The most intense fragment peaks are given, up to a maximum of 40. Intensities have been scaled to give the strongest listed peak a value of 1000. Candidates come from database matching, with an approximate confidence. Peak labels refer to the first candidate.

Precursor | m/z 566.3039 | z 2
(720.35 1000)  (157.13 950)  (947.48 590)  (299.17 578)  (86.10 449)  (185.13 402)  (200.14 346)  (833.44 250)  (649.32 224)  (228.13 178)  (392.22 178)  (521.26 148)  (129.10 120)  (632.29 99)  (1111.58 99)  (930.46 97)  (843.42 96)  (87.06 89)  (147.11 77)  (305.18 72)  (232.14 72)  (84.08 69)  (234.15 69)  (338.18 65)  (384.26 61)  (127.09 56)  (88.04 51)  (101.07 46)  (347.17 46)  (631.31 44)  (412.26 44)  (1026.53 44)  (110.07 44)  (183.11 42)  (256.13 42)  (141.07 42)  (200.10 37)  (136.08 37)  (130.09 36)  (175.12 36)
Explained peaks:
* 147.11 = y1
* 234.15 = y2
* 305.18 = y3
* 392.22 = y4
* 521.26 = y5
* 649.32 = y6
* 720.35 = y7
* 833.44 = y8
* 947.48 = y9
* 185.13 = b2
* 299.17 = b3
* 412.26 = b4
* 129.10 = y1-H2O
* 130.09 = y1-NH3
* 631.31 = y6-H2O
* 632.29 = y6-NH3
* 930.46 = y9-NH3
* 157.13 = a2
* 384.26 = a4
* 200.10 = internal AQ
* 200.14 = internal IN-CO
* 228.13 = internal IN
* 84.08 = Imm-K-NH3
* 86.10 = Imm-L/I
* 87.06 = Imm-N
* 101.07 = Imm-Q
Sequence: AINIAQESASK, probability 99%
PTMs: none; Chemical formula: C47H82N14O18; Precursor error: +0.1 ppm; Intensity explained: 89%; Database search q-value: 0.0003; From protein: mannose-1-phosphate guanylyltransferase (HWQ14_12995, A0A7H8UFG3); Residues: 125-135; Taxon: Enterobacter cloacae; Measured neutral mass: 1130.593 Da

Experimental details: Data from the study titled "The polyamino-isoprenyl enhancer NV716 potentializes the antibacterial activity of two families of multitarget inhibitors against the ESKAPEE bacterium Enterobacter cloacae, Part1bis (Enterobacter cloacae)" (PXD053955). Derived from Enterobacter cloacae. Digest: trypsin. Data were collected on Q Exactive Plus. Note that fragments of known charge are reported as if singly charged.